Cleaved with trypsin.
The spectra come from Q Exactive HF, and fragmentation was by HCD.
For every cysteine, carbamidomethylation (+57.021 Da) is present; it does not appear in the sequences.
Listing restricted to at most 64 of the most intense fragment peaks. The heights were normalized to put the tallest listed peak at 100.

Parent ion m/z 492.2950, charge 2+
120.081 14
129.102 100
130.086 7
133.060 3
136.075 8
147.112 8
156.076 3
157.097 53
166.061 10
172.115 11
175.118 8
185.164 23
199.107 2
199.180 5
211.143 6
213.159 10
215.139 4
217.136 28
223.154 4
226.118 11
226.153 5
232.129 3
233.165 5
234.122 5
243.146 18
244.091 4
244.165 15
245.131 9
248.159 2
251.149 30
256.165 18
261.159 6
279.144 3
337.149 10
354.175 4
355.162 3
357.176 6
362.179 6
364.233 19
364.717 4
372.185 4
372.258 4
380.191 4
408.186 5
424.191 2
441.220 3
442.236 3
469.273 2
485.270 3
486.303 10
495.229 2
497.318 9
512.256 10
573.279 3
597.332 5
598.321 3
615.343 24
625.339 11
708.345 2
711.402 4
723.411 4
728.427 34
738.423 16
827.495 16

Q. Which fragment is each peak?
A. 147.112 -> y(1); 244.165 -> y(2); 372.258 -> y(3); 486.303 -> y(4); 615.343 -> y(5); 728.427 -> y(6); 364.717 -> y(6)++; 827.495 -> y(7); 157.097 -> b(1); 256.165 -> b(2); 130.086 -> y(1)-NH3; 226.153 -> y(2)-H2O; 469.273 -> y(4)-NH3; 597.332 -> y(5)-H2O; 598.321 -> y(5)-NH3; 711.402 -> y(6)-NH3; 129.102 -> a(1); 185.164 -> VI-CO internal; 213.159 -> VI internal; 243.146 -> NK internal; 244.091 -> EN internal; 354.175 -> ENK-H2O internal; 357.176 -> IEN internal; 372.185 -> ENK internal; 485.270 -> IENK internal

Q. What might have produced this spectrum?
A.
* (carb)-IVIENKPK	fairly confident